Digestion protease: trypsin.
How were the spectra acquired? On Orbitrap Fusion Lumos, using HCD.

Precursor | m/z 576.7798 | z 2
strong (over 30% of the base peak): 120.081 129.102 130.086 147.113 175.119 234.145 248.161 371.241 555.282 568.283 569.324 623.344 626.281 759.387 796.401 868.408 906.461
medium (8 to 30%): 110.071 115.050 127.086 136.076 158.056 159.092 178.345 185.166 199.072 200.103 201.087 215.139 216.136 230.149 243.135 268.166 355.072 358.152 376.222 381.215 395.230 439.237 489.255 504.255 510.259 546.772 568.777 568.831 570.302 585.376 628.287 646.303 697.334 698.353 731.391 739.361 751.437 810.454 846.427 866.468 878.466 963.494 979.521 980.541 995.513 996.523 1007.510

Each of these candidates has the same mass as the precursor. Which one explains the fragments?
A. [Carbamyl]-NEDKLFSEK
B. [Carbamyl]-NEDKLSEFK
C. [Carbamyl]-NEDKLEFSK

C, i.e. [Carbamyl]-NEDKLEFSK. Ion matches (b and y): 8 for A, 8 for B and 10 for C.

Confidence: 90%
Fragment ions: 147.113 y1 | 234.145 y2 | 381.215 y3 | 510.259 y4 | 623.344 y5 | 751.437 y6 | 376.222 y6++ | 866.468 y7 | 995.513 y8 | 158.056 b1 | 129.102 y1-H2O | 130.086 y1-NH3 | 216.136 y2-H2O | 489.255 y8-H2O++ | 626.281 b5-NH3 | 120.081 immonium F | 996.523 y8 iso1